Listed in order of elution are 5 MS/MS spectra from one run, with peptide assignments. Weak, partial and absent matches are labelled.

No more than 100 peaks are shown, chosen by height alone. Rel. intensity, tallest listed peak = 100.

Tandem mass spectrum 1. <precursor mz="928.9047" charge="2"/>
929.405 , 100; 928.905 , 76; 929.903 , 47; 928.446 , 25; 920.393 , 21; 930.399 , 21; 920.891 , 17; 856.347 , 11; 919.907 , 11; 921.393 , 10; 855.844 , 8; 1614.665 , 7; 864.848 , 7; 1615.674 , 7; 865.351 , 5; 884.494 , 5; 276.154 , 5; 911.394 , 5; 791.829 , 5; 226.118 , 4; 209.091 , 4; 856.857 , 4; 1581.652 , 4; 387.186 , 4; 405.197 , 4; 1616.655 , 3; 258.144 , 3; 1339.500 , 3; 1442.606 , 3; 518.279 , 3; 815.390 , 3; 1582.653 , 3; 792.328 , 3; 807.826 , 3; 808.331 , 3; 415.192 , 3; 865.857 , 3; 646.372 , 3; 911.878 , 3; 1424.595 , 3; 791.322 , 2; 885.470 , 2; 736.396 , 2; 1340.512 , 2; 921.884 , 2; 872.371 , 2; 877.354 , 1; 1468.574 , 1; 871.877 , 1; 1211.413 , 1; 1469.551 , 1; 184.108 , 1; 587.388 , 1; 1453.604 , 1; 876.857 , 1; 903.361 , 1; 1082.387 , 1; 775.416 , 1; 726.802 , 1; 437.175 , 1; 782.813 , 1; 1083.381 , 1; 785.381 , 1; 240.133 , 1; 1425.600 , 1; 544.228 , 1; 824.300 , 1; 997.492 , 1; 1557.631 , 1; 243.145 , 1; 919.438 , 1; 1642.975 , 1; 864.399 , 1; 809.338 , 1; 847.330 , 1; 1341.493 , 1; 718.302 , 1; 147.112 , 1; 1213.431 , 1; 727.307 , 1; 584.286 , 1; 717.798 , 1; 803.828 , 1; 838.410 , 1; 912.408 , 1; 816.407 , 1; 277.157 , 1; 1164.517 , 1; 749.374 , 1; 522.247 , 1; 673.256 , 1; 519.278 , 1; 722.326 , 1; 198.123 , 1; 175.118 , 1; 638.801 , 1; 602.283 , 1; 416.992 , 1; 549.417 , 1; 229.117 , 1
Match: NKGDEEEEEEKLEEK with a sodium ion in place of a proton (+21.982 Da); the site is not settled
P(correct): 0.90
Alternatives: none
Observed mass: 1855.795 Da
Identified fragments: 147.112 y1, 276.154 y2, 405.197 y3, 518.279 y4, 646.372 y5, 775.416 y6, 1442.606 y11, 1557.631 y12, 1614.665 y13, 807.826 y13^2, 871.877 y14^2, 243.145 b2, 415.192 b4, 544.228 b5, 824.300 b7, 1082.387 b9, 1211.413 b10, 1339.500 b11, 726.802 b12^2, 1581.652 b13, 791.322 b13^2, 855.844 b14^2, 258.144 y2-18, 387.186 y3-18, 1424.595 y11-18, 226.118 b2-17, 717.798 b12-18^2, 718.302 b12-17^2, 782.813 b13-17^2, 847.330 b14-17^2, 919.907 precursor-18^2, 920.393 precursor-17^2, 277.157 y2 isotope, 519.278 y4 isotope, 727.307 b12^2 isotope, 791.829 b13^2 isotope, 792.328 b13^2 2nd isotope, 808.331 y13^2 isotope, 856.347 b14^2 isotope, 872.371 y14^2 isotope, 920.891 precursor-17^2 isotope, 921.393 precursor-17^2 2nd isotope, 1340.512 b11 isotope, 1425.600 y11-18 isotope, 1582.653 b13 isotope, 1615.674 y13 isotope

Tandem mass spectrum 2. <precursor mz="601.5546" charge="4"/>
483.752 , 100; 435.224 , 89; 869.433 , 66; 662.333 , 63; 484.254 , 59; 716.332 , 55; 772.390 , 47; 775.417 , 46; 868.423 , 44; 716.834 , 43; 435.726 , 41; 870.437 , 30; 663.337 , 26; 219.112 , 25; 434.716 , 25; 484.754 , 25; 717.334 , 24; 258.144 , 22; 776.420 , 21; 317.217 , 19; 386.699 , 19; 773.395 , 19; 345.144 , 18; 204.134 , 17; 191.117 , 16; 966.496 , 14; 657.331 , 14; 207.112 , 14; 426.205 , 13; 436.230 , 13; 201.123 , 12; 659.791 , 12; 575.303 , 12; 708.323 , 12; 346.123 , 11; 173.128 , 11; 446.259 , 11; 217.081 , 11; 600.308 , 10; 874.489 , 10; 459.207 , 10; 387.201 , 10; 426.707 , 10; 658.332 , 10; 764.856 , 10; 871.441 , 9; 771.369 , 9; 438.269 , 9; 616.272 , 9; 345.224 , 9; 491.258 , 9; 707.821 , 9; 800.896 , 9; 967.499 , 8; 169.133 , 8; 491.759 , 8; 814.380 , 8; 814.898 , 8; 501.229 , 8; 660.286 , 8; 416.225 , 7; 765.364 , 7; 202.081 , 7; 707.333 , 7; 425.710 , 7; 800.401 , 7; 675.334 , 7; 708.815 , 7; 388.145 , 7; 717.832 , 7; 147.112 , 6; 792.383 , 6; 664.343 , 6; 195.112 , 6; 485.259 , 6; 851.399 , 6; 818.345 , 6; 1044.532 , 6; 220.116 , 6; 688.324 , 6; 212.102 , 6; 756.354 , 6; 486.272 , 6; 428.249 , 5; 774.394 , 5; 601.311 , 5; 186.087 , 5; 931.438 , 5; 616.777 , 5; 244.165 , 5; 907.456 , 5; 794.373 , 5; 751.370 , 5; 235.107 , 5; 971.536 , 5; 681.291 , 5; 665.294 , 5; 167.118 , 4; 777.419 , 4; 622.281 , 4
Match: LSNADIHGVHSENGPVLSEELGK with an M+1 precursor
P(correct): 0.99
Alternatives: none
Intensity explained: 33%
Observed mass: 2402.189 Da (M+1 peak)
Order not fixed by the main ion series: L1-S2, N3-D5, I6-H7, G8-V9, H10-G14
Identified fragments: 147.112 y1, 204.134 y2, 317.217 y3, 446.259 y4, 575.303 y5, 662.333 y6, 775.417 y7, 874.489 y8, 971.536 y9, 486.272 y9^2, 201.123 b2, 501.229 b5, 751.370 b7, 907.456 b9, 716.332 b14^2, 764.856 b15^2, 428.249 y4-18, 622.281 b12-17^2, 707.333 b14-18^2, 707.821 b14-17^2, 173.128 a2, 346.123 int(SEE), 388.145 int(SNAD), 459.207 int(LSEE), 663.337 y6 isotope, 664.343 y6 2nd isotope, 708.323 b14-17^2 isotope, 716.834 b14^2 isotope, 717.334 b14^2 2nd isotope, 717.832 b14^2 3rd isotope, 765.364 b15^2 isotope, 776.420 y7 isotope, 777.419 y7 2nd isotope

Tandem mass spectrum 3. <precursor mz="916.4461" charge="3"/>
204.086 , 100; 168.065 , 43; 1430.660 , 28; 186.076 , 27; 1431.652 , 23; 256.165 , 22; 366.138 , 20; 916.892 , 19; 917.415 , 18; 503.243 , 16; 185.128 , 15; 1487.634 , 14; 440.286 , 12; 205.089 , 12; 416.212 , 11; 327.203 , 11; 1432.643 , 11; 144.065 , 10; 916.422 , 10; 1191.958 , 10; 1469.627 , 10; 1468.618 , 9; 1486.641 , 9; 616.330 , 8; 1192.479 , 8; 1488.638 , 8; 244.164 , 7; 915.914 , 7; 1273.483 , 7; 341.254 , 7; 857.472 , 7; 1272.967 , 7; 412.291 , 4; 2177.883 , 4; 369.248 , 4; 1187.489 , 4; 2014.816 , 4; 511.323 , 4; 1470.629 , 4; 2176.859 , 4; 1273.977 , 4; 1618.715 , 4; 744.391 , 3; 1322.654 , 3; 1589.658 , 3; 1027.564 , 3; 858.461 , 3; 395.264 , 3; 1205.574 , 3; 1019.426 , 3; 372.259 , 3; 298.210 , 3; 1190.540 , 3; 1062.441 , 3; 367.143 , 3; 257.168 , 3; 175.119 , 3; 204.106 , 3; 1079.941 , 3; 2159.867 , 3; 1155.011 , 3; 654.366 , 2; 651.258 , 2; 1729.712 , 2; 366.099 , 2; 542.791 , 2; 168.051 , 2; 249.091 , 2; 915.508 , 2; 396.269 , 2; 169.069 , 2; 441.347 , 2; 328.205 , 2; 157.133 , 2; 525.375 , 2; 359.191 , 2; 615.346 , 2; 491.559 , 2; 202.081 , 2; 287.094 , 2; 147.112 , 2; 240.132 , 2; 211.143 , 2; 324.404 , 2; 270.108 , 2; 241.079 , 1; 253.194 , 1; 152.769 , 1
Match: LAALALASSENSSTPEECEEVNEKPK with an M+1 precursor
P(correct): 0.80
Alternatives: LAALALASSEN[Deamidated]SSTPEECEEVNEKPK, 0.05
Observed mass: 2746.316 Da (M+1 peak)
Identified fragments (top candidate): 147.112 y1, 244.164 y2, 372.259 y3, 615.346 y5, 1618.715 y14, 185.128 b2, 256.165 b3, 369.248 b4, 440.286 b5, 157.133 a2, 341.254 a4, 412.291 a5, 257.168 b3 isotope

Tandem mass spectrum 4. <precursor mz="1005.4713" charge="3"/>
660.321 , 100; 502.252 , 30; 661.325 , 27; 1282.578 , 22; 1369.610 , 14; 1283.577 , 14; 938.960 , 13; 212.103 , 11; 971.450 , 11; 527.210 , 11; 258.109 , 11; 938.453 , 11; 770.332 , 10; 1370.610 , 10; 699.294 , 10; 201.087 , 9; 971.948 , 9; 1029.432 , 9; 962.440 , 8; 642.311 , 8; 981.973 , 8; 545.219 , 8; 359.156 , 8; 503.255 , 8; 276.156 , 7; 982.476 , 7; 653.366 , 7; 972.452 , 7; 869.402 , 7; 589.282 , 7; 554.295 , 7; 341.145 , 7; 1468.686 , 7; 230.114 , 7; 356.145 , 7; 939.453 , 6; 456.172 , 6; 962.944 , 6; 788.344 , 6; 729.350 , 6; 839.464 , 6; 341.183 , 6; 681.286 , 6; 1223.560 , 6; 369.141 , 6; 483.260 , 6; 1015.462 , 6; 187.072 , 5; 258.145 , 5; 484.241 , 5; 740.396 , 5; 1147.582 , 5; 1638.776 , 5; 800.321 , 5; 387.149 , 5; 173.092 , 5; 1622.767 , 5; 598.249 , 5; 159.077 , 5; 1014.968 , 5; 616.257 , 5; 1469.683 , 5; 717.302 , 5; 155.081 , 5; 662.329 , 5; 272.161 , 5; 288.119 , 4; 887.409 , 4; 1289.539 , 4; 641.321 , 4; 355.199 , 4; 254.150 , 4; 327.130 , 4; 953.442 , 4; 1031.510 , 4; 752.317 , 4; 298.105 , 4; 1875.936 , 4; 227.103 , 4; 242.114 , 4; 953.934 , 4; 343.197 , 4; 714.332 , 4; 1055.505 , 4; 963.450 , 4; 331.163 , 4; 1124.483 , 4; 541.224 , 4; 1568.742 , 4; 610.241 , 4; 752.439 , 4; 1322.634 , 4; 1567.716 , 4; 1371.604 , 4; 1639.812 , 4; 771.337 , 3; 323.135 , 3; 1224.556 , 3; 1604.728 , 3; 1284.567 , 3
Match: ASAEGEATAVVSPGVTQAVVEEHC[Dioxidation]ASPEEK
P(correct): 0.35
Alternatives: other, 0.65
Observed mass: 3013.392 Da
Identified fragments: 276.156 y2, 502.252 y4, 589.282 y5, 660.321 y6, 1289.539 y11, 971.450 y18^2, 1014.968 y19^2, 159.077 b2, 230.114 b3, 359.156 b4, 545.219 b6, 616.257 b7, 717.302 b8, 788.344 b9, 887.409 b10, 258.145 y2-18, 484.241 y4-18, 642.311 y6-18, 962.440 y18-18^2, 212.103 b3-18, 341.145 b4-18, 527.210 b6-18, 598.249 b7-18, 699.294 b8-18, 770.332 b9-18, 869.402 b10-18, 1055.505 b12-18, 331.163 a4, 155.081 int(PG), 173.092 int(AT), 187.072 int(EG), 201.087 int(AE), 227.103 int(PE), 242.114 int(SPG), 254.150 int(PGV), 258.109 int(AEG), 272.161 int(TAV), 288.119 int(SAE), 341.183 int(VSPG), 343.197 int(ATAV), 355.199 int(PGVT), 356.145 int(PEE), 387.149 int(AEGE), 483.260 int(PGVTQ), 554.295 int(PGVTQA), 503.255 y4 isotope, 661.325 y6 isotope, 662.329 y6 2nd isotope, 771.337 b9-18 isotope, 962.944 y18-18^2 isotope, 963.450 y18-18^2 2nd isotope, 971.948 y18^2 isotope, 972.452 y18^2 2nd isotope, 1015.462 y19^2 isotope

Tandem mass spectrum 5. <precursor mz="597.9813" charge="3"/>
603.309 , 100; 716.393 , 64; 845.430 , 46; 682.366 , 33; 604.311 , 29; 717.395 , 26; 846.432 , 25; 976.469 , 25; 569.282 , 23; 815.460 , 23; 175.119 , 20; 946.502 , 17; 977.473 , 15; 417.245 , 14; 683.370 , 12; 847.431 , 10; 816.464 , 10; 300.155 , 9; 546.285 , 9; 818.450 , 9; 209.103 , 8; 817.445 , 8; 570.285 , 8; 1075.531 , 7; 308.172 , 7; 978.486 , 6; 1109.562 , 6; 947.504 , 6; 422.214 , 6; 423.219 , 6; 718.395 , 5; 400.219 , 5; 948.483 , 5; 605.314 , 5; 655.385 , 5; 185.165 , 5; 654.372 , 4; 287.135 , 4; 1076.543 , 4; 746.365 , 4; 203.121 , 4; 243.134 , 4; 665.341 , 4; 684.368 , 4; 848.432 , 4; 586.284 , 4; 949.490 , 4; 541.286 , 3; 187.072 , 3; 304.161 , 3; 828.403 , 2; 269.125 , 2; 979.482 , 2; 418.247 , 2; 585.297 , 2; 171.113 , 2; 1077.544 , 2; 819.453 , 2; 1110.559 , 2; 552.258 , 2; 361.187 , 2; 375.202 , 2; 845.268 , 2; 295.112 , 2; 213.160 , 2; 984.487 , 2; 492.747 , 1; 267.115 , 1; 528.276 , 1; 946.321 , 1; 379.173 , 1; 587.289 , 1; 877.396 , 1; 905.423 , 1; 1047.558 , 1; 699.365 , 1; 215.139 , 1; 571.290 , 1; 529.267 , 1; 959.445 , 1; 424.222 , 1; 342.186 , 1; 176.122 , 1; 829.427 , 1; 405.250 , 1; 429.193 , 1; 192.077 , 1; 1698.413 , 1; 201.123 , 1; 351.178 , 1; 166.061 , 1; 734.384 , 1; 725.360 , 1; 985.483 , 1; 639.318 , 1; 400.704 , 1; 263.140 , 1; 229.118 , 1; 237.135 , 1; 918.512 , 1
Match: AHVNFLYMVLGELER with an M+1 precursor
P(correct): 0.99
Alternatives: none
Intensity explained: 88%
Observed mass: 1790.922 Da (M+1 peak)
Order not fixed by the main ion series: A1-H2
Identified fragments: 175.119 y1, 304.161 y2, 417.245 y3, 546.285 y4, 603.309 y5, 716.393 y6, 815.460 y7, 946.502 y8, 1109.562 y9, 209.103 b2, 308.172 b3, 422.214 b4, 569.282 b5, 682.366 b6, 845.430 b7, 976.469 b8, 1075.531 b9, 287.135 y2-17, 400.219 y3-17, 528.276 y4-18, 585.297 y5-18, 586.284 y5-17, 699.365 y6-17, 552.258 b5-17, 665.341 b6-17, 828.403 b7-17, 959.445 b8-17, 541.286 a5, 654.372 a6, 171.113 int(LG), 185.165 int(VL-28), 187.072 int(GE), 213.160 int(VL), 215.139 int(EL-28), 237.135 int(HV), 243.134 int(EL), 267.115 int(YM-28), 295.112 int(YM), 300.155 int(LGE), 351.178 int(HVN), 361.187 int(VNF), 375.202 int(NFL), 424.222 int(FLY), 176.122 y1 isotope, 418.247 y3 isotope, 570.285 b5 isotope, 571.290 b5 2nd isotope, 587.289 y5-17 isotope, 604.311 y5 isotope, 605.314 y5 2nd isotope, 683.370 b6 isotope, 684.368 b6 2nd isotope, 717.395 y6 isotope, 718.395 y6 2nd isotope, 816.464 y7 isotope, 846.432 b7 isotope, 847.431 b7 2nd isotope, 848.432 b7 3rd isotope, 947.504 y8 isotope, 977.473 b8 isotope, 1076.543 b9 isotope, 1077.544 b9 2nd isotope, 1110.559 y9 isotope

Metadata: The sample under study is from Rattus norvegicus. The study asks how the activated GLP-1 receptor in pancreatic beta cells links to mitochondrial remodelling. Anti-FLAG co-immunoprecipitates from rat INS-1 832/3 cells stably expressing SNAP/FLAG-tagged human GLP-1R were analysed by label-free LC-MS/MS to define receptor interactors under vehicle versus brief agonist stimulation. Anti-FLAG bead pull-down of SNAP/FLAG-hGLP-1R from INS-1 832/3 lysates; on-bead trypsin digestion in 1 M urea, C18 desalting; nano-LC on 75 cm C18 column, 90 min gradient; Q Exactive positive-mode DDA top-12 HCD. Recorded for this sample: material: beta cell line (insulinoma cells); extract: anti-FLAG co-immunoprecipitate, on-bead tryptic digest. The protease here was trypsin. The spectra come from Q Exactive, and fragmentation was by HCD.